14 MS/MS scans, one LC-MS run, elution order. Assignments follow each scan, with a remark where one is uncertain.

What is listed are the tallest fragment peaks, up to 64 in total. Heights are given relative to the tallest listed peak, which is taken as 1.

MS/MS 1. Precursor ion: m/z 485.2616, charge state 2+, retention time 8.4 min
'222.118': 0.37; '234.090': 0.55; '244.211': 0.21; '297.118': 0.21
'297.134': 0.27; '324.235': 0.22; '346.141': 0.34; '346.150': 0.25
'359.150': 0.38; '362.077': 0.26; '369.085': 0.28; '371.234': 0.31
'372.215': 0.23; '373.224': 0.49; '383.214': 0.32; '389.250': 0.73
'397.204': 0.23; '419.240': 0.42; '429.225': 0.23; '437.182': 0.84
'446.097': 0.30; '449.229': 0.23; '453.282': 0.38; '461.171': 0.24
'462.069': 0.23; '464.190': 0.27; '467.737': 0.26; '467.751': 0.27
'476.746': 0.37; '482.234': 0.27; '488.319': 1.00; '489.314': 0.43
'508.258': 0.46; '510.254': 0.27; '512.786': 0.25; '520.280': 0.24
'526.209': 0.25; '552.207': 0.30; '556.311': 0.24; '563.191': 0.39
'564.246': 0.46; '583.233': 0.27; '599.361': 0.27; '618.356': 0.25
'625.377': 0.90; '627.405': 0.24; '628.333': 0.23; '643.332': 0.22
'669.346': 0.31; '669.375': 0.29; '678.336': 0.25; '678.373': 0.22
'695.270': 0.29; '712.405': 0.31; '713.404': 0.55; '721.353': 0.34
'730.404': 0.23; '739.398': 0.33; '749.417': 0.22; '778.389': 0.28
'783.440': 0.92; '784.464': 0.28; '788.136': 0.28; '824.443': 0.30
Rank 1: WASHVLTR
Est. probability: 85%
Marked peaks:
ion	m/z
y_3	389.250
y_4	488.319
y_5	625.377
y_6	712.405
y_7	783.440
y_3-H2O	371.234
precursor-NH3++	476.746

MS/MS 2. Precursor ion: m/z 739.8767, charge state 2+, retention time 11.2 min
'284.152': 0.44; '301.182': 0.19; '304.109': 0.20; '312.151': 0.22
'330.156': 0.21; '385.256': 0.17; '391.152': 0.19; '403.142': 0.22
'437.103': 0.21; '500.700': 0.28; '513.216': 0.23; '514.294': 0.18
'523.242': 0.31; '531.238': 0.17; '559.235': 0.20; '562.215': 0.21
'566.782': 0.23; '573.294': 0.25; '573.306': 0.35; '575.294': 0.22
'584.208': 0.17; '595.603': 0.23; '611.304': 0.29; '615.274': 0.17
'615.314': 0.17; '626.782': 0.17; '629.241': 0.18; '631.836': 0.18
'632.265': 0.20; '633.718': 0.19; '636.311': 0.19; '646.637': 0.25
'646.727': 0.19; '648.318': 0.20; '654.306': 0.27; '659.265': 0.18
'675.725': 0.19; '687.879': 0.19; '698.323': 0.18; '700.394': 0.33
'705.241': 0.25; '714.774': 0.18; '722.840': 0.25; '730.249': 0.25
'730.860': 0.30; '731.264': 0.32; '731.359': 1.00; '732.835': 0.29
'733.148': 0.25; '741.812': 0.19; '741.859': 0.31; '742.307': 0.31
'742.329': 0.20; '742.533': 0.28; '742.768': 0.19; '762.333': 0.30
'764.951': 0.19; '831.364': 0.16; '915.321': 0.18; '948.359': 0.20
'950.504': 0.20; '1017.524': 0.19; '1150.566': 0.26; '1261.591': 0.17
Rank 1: ESISNTFKPSSPGK
Est. probability: 90%
Marked peaks:
ion	m/z
y_3	301.182
y_7	700.394
y_11++	575.294
y_12++	631.836
b_5	531.238
y_11-NH3++	566.782
b_3-H2O	312.151
b_7-NH3	762.333
precursor-H2O++	730.860
precursor-NH3++	731.359

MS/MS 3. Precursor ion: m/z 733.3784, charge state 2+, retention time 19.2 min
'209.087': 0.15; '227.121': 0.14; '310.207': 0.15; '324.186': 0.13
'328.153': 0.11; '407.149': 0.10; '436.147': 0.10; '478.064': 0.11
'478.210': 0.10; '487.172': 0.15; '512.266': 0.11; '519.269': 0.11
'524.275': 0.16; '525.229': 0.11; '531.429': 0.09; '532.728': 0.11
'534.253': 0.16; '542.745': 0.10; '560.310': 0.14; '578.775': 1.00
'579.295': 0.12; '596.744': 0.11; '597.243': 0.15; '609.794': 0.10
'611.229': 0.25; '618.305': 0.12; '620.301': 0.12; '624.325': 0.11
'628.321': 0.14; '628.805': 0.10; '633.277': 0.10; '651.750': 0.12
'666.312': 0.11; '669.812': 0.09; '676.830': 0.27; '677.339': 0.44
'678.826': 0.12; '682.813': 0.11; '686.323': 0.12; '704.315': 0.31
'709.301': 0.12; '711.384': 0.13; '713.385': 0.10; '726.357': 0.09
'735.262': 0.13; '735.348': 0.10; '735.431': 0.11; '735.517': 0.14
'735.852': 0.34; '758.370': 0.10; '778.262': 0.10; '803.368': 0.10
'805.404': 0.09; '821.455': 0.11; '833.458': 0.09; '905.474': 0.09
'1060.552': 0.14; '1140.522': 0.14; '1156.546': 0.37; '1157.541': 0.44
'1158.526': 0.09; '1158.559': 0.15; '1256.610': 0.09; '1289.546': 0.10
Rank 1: IPVPQQVAQDQDK
Est. probability: 90%
Marked peaks:
ion	m/z
y_5	633.277
y_6	704.315
y_7	803.368
y_10	1156.546
y_10++	578.775
y_11++	628.321
y_12++	676.830
b_3	310.207
internal-QDQD	487.172
internal-PQQVA	524.275
y_10 13C	1157.541

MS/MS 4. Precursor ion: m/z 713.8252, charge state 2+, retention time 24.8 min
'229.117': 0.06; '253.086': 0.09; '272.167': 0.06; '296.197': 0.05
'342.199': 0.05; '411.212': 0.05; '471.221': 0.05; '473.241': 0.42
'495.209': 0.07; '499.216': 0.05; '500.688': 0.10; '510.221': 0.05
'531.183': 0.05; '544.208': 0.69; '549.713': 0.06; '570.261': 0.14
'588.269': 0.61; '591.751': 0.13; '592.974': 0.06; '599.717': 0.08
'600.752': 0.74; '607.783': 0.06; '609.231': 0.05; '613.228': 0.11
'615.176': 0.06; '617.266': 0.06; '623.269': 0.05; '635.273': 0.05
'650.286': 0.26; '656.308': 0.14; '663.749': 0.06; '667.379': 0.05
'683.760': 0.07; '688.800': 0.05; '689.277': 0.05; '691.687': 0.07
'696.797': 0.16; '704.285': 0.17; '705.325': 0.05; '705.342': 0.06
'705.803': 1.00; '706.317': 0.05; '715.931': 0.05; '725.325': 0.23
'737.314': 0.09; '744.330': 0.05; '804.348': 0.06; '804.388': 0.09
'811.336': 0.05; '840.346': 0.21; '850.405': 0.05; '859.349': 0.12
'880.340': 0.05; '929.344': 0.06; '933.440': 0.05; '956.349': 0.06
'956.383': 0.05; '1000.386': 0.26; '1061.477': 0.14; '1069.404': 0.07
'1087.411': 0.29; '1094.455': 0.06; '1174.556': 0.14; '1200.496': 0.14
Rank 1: DHLEQNLDEWK
Est. probability: 90%
Marked peaks:
ion	m/z
y_6	804.388
y_8	1061.477
y_9	1174.556
y_10++	656.308
b_2	253.086
b_4	495.209
b_5	623.269
b_6	737.314
b_7	850.405
b_9	1094.455
precursor-NH3++	705.325

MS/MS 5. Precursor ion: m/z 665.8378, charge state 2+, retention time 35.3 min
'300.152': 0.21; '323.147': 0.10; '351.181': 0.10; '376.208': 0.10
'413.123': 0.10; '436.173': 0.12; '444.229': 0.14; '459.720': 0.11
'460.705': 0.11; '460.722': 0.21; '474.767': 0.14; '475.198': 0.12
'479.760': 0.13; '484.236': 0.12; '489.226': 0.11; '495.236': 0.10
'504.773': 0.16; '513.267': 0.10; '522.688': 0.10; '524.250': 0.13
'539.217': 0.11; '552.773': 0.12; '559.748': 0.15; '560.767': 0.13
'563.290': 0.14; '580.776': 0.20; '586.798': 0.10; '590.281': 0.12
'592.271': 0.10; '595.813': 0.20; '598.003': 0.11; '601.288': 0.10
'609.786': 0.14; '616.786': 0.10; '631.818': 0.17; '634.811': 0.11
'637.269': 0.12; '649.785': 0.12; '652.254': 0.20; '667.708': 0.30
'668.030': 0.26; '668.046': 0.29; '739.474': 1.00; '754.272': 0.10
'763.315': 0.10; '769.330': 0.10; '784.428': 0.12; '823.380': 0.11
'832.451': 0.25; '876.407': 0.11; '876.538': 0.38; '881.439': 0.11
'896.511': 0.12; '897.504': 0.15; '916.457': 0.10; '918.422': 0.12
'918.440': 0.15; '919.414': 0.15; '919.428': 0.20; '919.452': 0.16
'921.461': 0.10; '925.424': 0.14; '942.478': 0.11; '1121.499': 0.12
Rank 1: ADLLPSGAC(cam)ITGR
Est. probability: 35%
Marked peaks:
ion	m/z
y_9	918.440
y_9++	459.720
b_3	300.152

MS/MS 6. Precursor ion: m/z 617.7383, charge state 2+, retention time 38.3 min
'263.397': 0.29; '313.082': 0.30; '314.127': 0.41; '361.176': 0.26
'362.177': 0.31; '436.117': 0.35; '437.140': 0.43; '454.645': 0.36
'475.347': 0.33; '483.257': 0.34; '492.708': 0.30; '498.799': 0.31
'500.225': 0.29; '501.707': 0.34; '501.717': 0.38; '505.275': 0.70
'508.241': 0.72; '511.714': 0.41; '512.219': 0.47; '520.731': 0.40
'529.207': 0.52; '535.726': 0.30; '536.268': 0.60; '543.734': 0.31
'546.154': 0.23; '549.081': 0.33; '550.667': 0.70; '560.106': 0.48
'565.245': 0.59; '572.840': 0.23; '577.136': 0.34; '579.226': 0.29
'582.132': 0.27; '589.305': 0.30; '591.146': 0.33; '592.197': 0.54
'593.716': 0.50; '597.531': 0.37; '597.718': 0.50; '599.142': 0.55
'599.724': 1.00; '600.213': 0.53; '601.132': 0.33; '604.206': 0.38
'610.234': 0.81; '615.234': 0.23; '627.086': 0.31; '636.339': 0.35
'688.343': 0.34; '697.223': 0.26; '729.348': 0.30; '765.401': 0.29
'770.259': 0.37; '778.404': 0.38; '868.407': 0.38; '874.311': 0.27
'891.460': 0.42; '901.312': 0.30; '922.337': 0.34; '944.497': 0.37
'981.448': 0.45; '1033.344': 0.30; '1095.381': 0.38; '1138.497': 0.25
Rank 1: unknown

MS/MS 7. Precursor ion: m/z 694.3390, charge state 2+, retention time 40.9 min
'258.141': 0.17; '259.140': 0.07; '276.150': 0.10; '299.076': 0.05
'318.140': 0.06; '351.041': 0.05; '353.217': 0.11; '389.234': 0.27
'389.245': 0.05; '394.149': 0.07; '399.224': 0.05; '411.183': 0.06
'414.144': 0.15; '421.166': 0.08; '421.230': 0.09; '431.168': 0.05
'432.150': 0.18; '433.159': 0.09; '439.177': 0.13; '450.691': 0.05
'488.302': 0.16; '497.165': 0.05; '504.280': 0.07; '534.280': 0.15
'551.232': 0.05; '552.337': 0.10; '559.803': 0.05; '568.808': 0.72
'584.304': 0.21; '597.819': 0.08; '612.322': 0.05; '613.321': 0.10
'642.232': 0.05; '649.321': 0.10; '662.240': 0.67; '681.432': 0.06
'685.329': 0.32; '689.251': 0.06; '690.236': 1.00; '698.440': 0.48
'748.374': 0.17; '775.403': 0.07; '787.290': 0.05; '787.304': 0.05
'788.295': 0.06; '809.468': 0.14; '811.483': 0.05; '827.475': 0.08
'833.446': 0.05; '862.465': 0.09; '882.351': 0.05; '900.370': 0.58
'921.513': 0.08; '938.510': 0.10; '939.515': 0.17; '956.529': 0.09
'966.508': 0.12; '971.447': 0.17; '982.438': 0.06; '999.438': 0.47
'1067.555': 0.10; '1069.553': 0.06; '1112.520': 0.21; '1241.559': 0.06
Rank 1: no reliable match

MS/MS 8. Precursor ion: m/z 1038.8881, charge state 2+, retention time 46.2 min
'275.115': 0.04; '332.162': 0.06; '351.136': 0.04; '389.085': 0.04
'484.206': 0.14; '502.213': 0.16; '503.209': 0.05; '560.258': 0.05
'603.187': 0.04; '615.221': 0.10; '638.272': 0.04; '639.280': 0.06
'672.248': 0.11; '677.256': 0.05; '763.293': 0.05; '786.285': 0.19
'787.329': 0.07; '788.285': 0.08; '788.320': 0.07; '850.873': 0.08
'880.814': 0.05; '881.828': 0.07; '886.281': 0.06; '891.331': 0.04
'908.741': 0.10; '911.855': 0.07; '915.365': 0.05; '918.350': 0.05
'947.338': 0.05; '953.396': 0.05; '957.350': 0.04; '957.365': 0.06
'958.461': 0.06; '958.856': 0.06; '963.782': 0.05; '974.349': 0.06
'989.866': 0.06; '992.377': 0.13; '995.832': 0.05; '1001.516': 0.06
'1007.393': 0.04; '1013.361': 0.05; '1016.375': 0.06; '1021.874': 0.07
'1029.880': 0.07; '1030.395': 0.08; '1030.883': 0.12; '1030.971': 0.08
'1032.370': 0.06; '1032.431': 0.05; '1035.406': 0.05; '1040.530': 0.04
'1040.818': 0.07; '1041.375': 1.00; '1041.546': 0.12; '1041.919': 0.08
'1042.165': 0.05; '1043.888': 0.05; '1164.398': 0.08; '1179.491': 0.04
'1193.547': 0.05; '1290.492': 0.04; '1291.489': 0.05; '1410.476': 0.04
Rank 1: EEKDPGMGAMGGMGGGM(ox)GGGMF
Est. probability: 45%
Other contenders: EEKDPGMGAMGGMGGGMGGGM(ox)F (40%)
The peaks do not settle the modification site.
Marked peaks, assuming the first:
ion	m/z
y_6	615.221
y_7	672.248
y_9	786.285
y_11	974.349
y_15	1290.492
b_4	502.213
b_7	787.329
b_13	1291.489
b_4-H2O	484.206
b_6-H2O	638.272
b_20-H2O++	881.828
b_21-H2O++	947.338
precursor-H2O++	1029.880
precursor-NH3++	1030.395

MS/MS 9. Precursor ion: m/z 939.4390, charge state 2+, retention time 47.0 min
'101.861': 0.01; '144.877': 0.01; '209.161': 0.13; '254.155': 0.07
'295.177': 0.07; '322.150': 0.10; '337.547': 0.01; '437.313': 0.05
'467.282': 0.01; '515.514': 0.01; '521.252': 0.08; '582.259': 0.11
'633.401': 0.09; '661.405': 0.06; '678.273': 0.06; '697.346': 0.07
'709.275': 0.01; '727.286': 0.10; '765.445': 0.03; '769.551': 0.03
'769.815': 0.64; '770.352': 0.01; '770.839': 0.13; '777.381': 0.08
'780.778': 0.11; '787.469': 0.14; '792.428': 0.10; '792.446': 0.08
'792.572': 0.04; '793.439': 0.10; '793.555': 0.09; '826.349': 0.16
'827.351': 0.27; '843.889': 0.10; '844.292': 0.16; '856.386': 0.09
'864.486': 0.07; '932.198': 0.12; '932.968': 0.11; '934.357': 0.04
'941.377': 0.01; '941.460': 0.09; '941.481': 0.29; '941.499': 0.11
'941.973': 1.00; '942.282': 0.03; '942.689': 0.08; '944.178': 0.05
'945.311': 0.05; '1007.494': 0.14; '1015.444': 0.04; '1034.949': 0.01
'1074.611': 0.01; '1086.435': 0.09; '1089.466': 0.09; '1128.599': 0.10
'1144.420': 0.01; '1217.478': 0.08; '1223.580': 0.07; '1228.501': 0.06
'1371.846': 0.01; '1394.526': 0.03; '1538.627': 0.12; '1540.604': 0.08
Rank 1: LILPSHMAC(cam)C(cam)LC(cam)QFK
Est. probability: 90%
Marked peaks:
ion	m/z
y_4	582.259
y_8	1086.435
y_9	1217.478
y_12	1538.627
y_12++	769.815
y_13++	826.349
b_4	437.313
b_6	661.405
b_7	792.446
b_2-H2O	209.161
a_6	633.401
internal-PSH	322.150

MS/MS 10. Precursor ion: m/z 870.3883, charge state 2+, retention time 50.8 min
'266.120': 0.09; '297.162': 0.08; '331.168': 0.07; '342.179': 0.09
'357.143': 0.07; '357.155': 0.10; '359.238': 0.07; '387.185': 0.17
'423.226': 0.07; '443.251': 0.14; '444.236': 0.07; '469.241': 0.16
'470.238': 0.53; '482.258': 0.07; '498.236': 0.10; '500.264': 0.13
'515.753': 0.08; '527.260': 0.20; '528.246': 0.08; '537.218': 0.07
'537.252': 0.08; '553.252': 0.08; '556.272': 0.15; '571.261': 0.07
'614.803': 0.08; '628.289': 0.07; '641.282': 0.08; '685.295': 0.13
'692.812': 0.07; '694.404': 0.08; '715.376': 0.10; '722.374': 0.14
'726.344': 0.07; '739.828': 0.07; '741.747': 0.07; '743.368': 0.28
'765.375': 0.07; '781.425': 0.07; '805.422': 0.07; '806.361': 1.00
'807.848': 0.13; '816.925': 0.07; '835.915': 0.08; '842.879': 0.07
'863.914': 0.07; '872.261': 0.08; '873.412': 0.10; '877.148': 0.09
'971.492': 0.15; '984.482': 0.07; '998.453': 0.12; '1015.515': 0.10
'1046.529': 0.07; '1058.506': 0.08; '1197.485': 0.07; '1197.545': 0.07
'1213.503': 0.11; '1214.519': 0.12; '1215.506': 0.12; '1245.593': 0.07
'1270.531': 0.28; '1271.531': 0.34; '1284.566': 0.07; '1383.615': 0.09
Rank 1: GAPMLGPENTMMSFEK
Est. probability: 90%
Marked peaks:
ion	m/z
y_10	1213.503
y_11	1270.531
y_12	1383.615
y_14++	806.361
b_4	357.155
b_5	470.238
b_6	527.260
internal-PML	342.179
y_11 13C	1271.531

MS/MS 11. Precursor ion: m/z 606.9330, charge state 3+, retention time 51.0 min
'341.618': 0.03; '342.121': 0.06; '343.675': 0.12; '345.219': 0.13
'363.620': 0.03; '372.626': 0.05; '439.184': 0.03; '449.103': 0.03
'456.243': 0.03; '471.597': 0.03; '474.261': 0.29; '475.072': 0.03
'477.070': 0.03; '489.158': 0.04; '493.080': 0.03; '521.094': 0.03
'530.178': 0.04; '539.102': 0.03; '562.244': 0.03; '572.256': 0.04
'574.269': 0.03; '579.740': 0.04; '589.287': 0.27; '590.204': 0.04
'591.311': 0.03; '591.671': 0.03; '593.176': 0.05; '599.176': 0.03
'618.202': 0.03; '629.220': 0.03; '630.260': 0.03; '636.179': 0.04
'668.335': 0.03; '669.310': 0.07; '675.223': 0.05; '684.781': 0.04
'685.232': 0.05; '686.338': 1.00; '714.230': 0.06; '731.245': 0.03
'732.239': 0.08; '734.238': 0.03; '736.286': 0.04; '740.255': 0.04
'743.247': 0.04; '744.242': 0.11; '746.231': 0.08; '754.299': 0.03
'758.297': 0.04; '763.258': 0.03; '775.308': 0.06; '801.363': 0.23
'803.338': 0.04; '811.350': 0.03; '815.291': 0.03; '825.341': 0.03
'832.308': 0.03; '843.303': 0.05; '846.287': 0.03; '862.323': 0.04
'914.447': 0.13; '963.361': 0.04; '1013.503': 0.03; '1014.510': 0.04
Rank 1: no confident match

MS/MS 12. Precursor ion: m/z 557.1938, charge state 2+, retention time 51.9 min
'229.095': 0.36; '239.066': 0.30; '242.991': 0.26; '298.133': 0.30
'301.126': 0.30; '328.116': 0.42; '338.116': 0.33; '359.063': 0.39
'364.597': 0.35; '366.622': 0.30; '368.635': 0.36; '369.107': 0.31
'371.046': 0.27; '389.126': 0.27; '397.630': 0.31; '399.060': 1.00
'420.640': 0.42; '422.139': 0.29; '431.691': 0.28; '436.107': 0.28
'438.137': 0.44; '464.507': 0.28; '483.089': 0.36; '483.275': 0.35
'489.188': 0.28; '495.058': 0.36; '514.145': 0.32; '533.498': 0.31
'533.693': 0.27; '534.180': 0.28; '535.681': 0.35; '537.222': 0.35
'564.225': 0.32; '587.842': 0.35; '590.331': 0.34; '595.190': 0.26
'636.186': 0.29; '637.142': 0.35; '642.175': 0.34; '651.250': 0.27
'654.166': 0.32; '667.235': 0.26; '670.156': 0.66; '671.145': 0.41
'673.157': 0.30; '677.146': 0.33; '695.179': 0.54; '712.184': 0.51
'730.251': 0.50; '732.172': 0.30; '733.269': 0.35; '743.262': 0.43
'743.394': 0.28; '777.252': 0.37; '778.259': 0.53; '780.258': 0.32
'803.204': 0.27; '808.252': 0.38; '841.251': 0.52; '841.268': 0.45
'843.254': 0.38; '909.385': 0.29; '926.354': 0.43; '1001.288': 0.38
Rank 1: unassigned

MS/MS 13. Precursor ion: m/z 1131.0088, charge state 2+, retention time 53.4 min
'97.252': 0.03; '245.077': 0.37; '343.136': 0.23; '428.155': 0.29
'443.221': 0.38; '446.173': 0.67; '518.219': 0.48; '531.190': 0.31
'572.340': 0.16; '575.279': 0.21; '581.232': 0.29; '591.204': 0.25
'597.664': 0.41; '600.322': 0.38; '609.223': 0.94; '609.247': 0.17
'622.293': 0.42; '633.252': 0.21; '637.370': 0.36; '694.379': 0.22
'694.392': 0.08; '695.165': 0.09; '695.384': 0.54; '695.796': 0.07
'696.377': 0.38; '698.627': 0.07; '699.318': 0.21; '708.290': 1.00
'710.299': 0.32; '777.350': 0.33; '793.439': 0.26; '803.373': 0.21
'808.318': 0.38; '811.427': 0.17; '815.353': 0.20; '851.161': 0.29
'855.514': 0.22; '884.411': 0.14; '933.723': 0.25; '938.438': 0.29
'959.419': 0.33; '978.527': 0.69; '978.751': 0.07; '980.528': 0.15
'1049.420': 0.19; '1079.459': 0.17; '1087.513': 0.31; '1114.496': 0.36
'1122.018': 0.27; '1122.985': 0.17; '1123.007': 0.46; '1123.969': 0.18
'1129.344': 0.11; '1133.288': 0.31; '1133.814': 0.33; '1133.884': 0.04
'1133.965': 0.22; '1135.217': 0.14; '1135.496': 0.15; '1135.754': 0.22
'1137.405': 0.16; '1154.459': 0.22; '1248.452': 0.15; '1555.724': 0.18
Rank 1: EC(cam)VGYVNSNMENAVGSLYVR
Est. probability: 90%
Marked peaks:
ion	m/z
y_5	637.370
y_6	694.392
y_9	978.527
b_4	446.173
b_5	609.223
b_6	708.290
b_10	1154.459
b_4-H2O	428.155
precursor-H2O++	1122.018

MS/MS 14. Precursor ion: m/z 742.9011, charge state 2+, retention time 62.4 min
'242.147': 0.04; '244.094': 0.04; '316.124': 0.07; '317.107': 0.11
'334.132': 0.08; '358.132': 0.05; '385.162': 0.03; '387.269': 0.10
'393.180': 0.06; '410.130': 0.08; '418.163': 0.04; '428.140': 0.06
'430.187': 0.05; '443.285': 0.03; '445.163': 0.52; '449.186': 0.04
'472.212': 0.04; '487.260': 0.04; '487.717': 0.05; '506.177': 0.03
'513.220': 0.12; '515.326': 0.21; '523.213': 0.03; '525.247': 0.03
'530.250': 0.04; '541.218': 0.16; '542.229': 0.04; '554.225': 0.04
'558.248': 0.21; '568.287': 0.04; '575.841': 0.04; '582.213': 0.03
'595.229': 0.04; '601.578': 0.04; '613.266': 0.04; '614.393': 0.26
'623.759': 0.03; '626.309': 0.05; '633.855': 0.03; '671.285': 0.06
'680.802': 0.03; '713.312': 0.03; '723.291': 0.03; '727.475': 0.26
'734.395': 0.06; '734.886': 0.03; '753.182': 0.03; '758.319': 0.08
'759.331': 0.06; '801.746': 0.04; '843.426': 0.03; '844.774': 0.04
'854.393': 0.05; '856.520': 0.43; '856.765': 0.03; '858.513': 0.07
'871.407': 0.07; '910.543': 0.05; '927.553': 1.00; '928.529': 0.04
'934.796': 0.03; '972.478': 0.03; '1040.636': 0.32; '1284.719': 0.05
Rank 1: SNDQIAEIVQLVR
Est. probability: 99%
Marked peaks:
ion	m/z
y_3	387.269
y_4	515.326
y_5	614.393
y_6	727.475
y_7	856.520
y_8	927.553
y_9	1040.636
b_3	317.107
b_4	445.163
b_5	558.248
b_7	758.319
b_8	871.407
y_10-H2O++	575.841
y_11-NH3++	633.855
b_4-NH3	428.140
b_5-NH3	541.218
a_5	530.250
internal-QI	242.147
internal-NDQ	358.132

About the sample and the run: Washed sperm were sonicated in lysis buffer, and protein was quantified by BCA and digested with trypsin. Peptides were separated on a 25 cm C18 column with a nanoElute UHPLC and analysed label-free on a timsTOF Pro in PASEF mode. Sample details: organism: Macaca fascicularis; material: sperm. Protein cleavage by trypsin. Analysis was carried out on timsTOF Pro.